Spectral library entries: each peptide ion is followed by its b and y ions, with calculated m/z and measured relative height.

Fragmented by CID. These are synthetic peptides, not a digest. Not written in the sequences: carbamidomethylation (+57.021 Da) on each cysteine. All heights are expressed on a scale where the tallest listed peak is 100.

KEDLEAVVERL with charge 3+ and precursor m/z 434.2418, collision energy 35
132.102 (2) (y1) | 187.090 (1) (b3(2+)) | 209.126 (1) (y3(2+)) | 258.661 (33) (y4(2+)) | 288.203 (5) (y2)
308.153 (27) (b5(2+)) | 308.195 (27) (y5(2+)) | 343.671 (27) (b6(2+)) | 343.713 (27) (y6(2+)) | 373.172 (1) (b3)
393.206 (55) (b7(2+)) | 408.235 (1) (y7(2+)) | 417.246 (49) (y3) | 442.740 (15) (b8(2+)) | 464.777 (1) (y8(2+))
486.256 (2) (b4) | 507.261 (6) (b9(2+)) | 516.314 (100) (y4) | 522.290 (1) (y9(2+)) | 585.312 (31) (b10(2+))
615.298 (24) (b5) | 615.382 (24) (y5) | 686.336 (57) (b6) | 686.420 (57) (y6) | 785.404 (26) (b7)
815.462 (1) (y7) | 884.472 (1) (b8)

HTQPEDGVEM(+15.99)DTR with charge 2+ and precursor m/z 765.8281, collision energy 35
239.114 (9) (b2) | 276.167 (34) (y2) | 367.172 (7) (b3) | 383.162 (1) (b7(2+)) | 391.194 (1) (y3)
412.184 (1) (y7(2+)) | 432.696 (1) (b8(2+)) | 464.225 (1) (b4) | 534.219 (1) (y9(2+)) | 538.229 (9) (y4)
582.745 (14) (y10(2+)) | 593.268 (5) (b5) | 646.775 (3) (y11(2+)) | 667.272 (10) (y5) | 697.299 (5) (y12(2+))
708.295 (50) (b6) | 823.361 (58) (y7) | 864.385 (3) (b8) | 938.388 (8) (y8) | 993.427 (6) (b9)
1067.431 (2) (y9) | 1140.463 (1) (b10) | 1164.484 (100) (y10) | 1255.490 (39) (b11) | 1292.542 (13) (y11)
1356.537 (2) (b12) | 1393.590 (7) (y12)

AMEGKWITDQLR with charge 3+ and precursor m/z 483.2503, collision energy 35
175.119 (9) (y1) | 203.085 (10) (b2) | 208.634 (1) (y3(2+)) | 259.126 (1) (b5(2+)) | 266.148 (1) (y4(2+))
288.203 (2) (y2) | 316.672 (6) (y5(2+)) | 332.127 (3) (b3) | 352.165 (3) (b6(2+)) | 373.214 (1) (y6(2+))
389.149 (1) (b4) | 408.707 (4) (b7(2+)) | 416.262 (3) (y3) | 459.231 (8) (b8(2+)) | 466.253 (3) (y7(2+))
516.745 (2) (b9(2+)) | 517.244 (2) (b5) | 530.301 (2) (y8(2+)) | 531.289 (8) (y4) | 558.812 (19) (y9(2+))
580.774 (2) (b10(2+)) | 623.333 (100) (y10(2+)) | 632.336 (14) (y5) | 637.316 (1) (b11(2+)) | 688.853 (2) (y11(2+))
703.323 (3) (b6) | 816.407 (4) (b7) | 917.455 (1) (b8) | 931.500 (1) (y7)

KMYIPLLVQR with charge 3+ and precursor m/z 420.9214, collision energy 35
152.092 (1) (y2(2+)) | 175.119 (5) (y1) | 201.627 (6) (y3(2+)) | 212.107 (1) (b3(2+)) | 258.169 (21) (y4(2+))
260.143 (4) (b2) | 303.178 (22) (y2) | 314.711 (1) (y5(2+)) | 317.175 (44) (b5(2+)) | 363.237 (26) (y6(2+))
373.717 (28) (b6(2+)) | 402.246 (100) (y3) | 430.259 (20) (b7(2+)) | 479.793 (11) (b8(2+)) | 501.311 (5) (y8(2+))
515.330 (50) (y4) | 536.290 (25) (b4) | 543.823 (4) (b9(2+)) | 566.831 (5) (y9(2+)) | 628.414 (5) (y5)
633.343 (9) (b5) | 725.467 (1) (y6) | 746.427 (36) (b6) | 838.551 (1) (y7) | 859.511 (7) (b7)
1001.614 (1) (y8)

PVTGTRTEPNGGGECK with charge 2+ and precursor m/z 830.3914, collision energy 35
298.176 (3) (b3) | 307.143 (14) (y2) | 355.198 (4) (b4) | 421.722 (4) (b8(2+)) | 474.198 (2) (y9(2+))
493.208 (8) (y4) | 527.270 (2) (b10(2+)) | 550.229 (5) (y5) | 602.772 (4) (y11(2+)) | 607.250 (22) (y6)
612.346 (17) (b6) | 612.802 (17) (b13(2+)) | 653.296 (6) (y12(2+)) | 681.807 (8) (y13(2+)) | 713.394 (3) (b7)
732.331 (69) (y14(2+)) | 757.339 (14) (b15(2+)) | 818.346 (100) (y8) | 842.437 (99) (b8) | 939.489 (1) (b9)
1048.436 (8) (y10) | 1053.532 (32) (b10) | 1110.554 (8) (b11) | 1167.575 (15) (b12) | 1204.537 (7) (y11)
1224.597 (5) (b13) | 1305.585 (5) (y12) | 1353.639 (51) (b14) | 1362.607 (8) (y13) | 1463.654 (11) (y14)
1513.670 (2) (b15)

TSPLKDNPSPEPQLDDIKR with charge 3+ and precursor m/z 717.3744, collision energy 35
264.163 (1) (b5(2+)) | 266.166 (1) (y4(2+)) | 286.140 (1) (b3) | 303.214 (1) (y2) | 378.698 (1) (b7(2+))
380.222 (1) (y6(2+)) | 399.224 (2) (b4) | 416.298 (7) (y3) | 427.224 (1) (b8(2+)) | 444.251 (2) (y7(2+))
470.740 (2) (b9(2+)) | 492.777 (100) (y8(2+)) | 519.267 (1) (b10(2+)) | 527.319 (2) (b5) | 531.325 (8) (y4)
557.299 (2) (y9(2+)) | 583.788 (3) (b11(2+)) | 605.825 (37) (y10(2+)) | 632.314 (2) (b12(2+)) | 642.346 (8) (b6)
646.352 (10) (y5) | 649.341 (29) (y11(2+)) | 697.867 (26) (y12(2+)) | 754.889 (21) (y13(2+)) | 756.389 (11) (b7)
759.436 (15) (y6) | 810.399 (3) (b15(2+)) | 812.402 (16) (y14(2+)) | 853.441 (1) (b8) | 867.913 (2) (b16(2+))
876.450 (16) (y15(2+)) | 887.495 (5) (y7) | 924.455 (2) (b17(2+)) | 932.992 (8) (y16(2+)) | 940.473 (23) (b9)
981.518 (86) (y17(2+)) | 984.547 (50) (y8) | 988.502 (1) (b18(2+)) | 1025.034 (2) (y18(2+)) | 1037.526 (1) (b10)
1113.590 (4) (y9) | 1166.569 (22) (b11) | 1210.643 (28) (y10) | 1263.622 (1) (b12) | 1297.675 (1) (y11)
1391.680 (1) (b13) | 1394.727 (1) (y12) | 1508.770 (1) (y13) | 1623.797 (1) (y14)

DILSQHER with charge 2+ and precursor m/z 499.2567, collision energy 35
175.119 (5) (y1) | 229.118 (33) (b2) | 285.143 (1) (y4(2+)) | 304.162 (13) (y2) | 328.659 (11) (y5(2+))
342.202 (10) (b3) | 385.201 (100) (y6(2+)) | 412.201 (1) (b7(2+)) | 429.234 (4) (b4) | 441.220 (18) (y3)
441.743 (35) (y7(2+)) | 557.293 (1) (b5) | 569.279 (16) (y4) | 656.311 (84) (y5) | 694.352 (8) (b6)
769.395 (52) (y6) | 823.394 (7) (b7)

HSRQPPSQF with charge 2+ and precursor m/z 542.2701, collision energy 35
166.086 (1) (y1) | 225.098 (9) (b2) | 294.145 (4) (y2) | 303.659 (2) (b5(2+)) | 352.185 (5) (b6(2+))
381.177 (12) (y3) | 381.199 (12) (b3) | 395.701 (12) (b7(2+)) | 459.731 (100) (b8(2+)) | 473.741 (2) (y8(2+))
478.230 (11) (y4) | 509.258 (45) (b4) | 575.282 (53) (y5) | 606.311 (9) (b5) | 703.341 (7) (y6)
703.363 (7) (b6) | 790.395 (7) (b7) | 859.442 (17) (y7) | 918.454 (2) (b8) | 946.474 (30) (y8)

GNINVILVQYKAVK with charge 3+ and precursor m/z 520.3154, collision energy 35
147.113 (1) (y1) | 159.113 (1) (y3(2+)) | 172.072 (10) (b2) | 223.160 (1) (y4(2+)) | 246.181 (1) (y2)
285.156 (7) (b3) | 304.692 (1) (y5(2+)) | 317.218 (1) (y3) | 368.721 (4) (y6(2+)) | 399.199 (1) (b4)
418.255 (7) (y7(2+)) | 445.313 (1) (y4) | 474.797 (27) (y8(2+)) | 498.267 (6) (b5) | 531.340 (39) (y9(2+))
580.874 (28) (y10(2+)) | 608.377 (1) (y5) | 611.351 (1) (b6) | 637.895 (100) (y11(2+)) | 657.382 (1) (b12(2+))
694.437 (92) (y12(2+)) | 706.917 (1) (b13(2+)) | 724.435 (1) (b7) | 736.435 (1) (y6) | 751.459 (1) (y13(2+))
823.504 (1) (b8) | 835.504 (1) (y7) | 948.588 (1) (y8) | 951.562 (1) (b9) | 1061.672 (1) (y9)
1114.625 (1) (b10) | 1242.720 (1) (b11)

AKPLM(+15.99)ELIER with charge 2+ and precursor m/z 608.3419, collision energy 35
175.119 (1) (y1) | 200.139 (5) (b2) | 279.159 (1) (b5(2+)) | 297.192 (1) (b3) | 304.162 (2) (y2)
330.190 (1) (y5(2+)) | 343.681 (1) (b6(2+)) | 400.223 (2) (b7(2+)) | 403.707 (1) (y6(2+)) | 410.276 (1) (b4)
417.246 (3) (y3) | 460.250 (1) (y7(2+)) | 508.776 (100) (y8(2+)) | 521.286 (2) (b9(2+)) | 530.330 (3) (y4)
557.312 (1) (b5) | 659.372 (5) (y5) | 686.354 (1) (b6) | 799.438 (1) (b7) | 806.408 (9) (y6)
912.522 (1) (b8) | 919.492 (3) (y7) | 1016.544 (60) (y8) | 1041.565 (2) (b9) | 1144.639 (1) (y9)

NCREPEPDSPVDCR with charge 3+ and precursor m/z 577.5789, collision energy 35
168.078 (1) (y2(2+)) | 175.119 (1) (y1) | 216.095 (1) (b3(2+)) | 225.592 (1) (y3(2+)) | 275.081 (5) (b2)
275.126 (5) (y4(2+)) | 280.616 (1) (b4(2+)) | 329.142 (3) (b5(2+)) | 335.150 (32) (y2) | 367.169 (13) (y6(2+))
424.682 (1) (y7(2+)) | 431.182 (2) (b3) | 450.177 (10) (y3) | 537.730 (1) (y9(2+)) | 549.245 (10) (y4)
560.225 (19) (b4) | 586.256 (4) (y10(2+)) | 591.746 (3) (b10(2+)) | 641.280 (3) (b11(2+)) | 646.298 (37) (y5)
650.777 (1) (y11(2+)) | 657.277 (1) (b5) | 698.794 (20) (b12(2+)) | 728.828 (24) (y12(2+)) | 733.330 (21) (y6)
778.809 (1) (b13(2+)) | 786.320 (100) (b6) | 808.843 (3) (y13(2+)) | 848.357 (6) (y7) | 883.373 (1) (b7)
945.409 (28) (y8) | 998.400 (5) (b8) | 1074.452 (1) (y9) | 1085.432 (9) (b9) | 1171.505 (1) (y10)